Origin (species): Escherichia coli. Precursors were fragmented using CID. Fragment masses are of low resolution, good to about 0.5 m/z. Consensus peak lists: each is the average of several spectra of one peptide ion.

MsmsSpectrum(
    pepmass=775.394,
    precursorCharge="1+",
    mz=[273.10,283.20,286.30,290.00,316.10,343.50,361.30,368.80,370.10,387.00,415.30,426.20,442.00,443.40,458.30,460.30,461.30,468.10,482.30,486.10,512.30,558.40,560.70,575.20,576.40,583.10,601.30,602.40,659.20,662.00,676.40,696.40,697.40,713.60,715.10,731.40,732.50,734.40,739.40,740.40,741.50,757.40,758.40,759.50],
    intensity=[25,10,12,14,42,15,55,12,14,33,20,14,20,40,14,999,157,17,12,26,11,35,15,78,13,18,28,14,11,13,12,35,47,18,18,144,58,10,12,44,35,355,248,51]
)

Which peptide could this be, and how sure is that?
{"VTDVADR": "99%"}

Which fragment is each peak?
| m/z | ion |
|---|---|
| 460.30 | y4 |
| 757.40 | prec-H2O |
| 461.30 | y4 M+1 |

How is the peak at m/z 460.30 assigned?
For m/z 460.30, the assignment is y4: the last 4 residues (VADR), charge 1+.

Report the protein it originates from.
Glycerophosphodiester phosphodiesterase, periplasmic (glpQ, P09394), residues 85 to 91.

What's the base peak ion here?
m/z 460.30 corresponds to y4, i.e. the last 4 residues (VADR), charge 1+.

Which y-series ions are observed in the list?
y4.